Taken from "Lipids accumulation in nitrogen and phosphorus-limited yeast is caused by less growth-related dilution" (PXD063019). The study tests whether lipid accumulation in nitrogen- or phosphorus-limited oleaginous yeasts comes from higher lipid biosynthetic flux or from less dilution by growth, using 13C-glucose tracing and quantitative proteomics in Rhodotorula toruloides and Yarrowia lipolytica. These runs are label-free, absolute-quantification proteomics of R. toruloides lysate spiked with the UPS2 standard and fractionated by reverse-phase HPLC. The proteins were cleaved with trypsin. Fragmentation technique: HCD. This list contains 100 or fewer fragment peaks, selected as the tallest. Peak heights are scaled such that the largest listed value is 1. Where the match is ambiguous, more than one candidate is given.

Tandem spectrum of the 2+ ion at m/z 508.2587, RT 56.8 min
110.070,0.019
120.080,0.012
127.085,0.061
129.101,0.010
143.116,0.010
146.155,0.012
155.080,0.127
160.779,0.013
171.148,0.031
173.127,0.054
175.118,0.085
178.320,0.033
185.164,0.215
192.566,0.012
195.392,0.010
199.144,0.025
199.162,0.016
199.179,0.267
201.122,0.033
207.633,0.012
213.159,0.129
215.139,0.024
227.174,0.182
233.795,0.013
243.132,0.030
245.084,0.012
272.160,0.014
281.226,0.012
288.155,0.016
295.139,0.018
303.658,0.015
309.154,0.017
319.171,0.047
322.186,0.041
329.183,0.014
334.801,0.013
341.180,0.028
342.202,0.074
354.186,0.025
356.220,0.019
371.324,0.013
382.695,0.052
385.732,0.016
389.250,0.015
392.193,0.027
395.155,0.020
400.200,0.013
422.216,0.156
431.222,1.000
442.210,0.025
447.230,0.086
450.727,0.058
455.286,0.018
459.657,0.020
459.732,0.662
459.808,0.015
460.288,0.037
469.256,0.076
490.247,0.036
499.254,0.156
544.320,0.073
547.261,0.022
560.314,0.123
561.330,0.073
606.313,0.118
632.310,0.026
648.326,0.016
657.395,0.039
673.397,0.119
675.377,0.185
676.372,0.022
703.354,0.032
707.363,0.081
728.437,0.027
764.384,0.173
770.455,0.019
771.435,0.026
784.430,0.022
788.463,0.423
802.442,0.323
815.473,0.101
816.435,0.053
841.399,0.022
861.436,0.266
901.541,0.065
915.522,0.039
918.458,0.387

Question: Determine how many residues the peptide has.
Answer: 9 residues in total.

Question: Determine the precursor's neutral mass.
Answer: First m/z − 1.00728, then × 2: 1014.503 Da.

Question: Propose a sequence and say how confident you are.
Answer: PGPGTHFFR, 0.99

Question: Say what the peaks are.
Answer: 431.22 (y7++), 459.73 (y8++), 918.46 (y8), 861.44 (y7), 764.38 (y6), 499.25 (precursor-H2O++), 422.22 (y7-H2O++), 155.08 (b2), 606.31 (y4), 175.12 (y1), 707.36 (y5), 469.26 (y3), 127.09 (a2), 450.73 (y8-H2O++), 382.70 (y6++), 322.19 (y2), 392.19 (b5-H2O), 354.19 (y5++), 841.40 (b8), 547.26 (b6), 110.07 (imm(H)), 309.15 (b4), 303.66 (y4++), 120.08 (imm(F))

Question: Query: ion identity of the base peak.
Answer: The signal at m/z 431.222 is annotated y7++: the last 7 residues (PGTHFFR), charge 2+.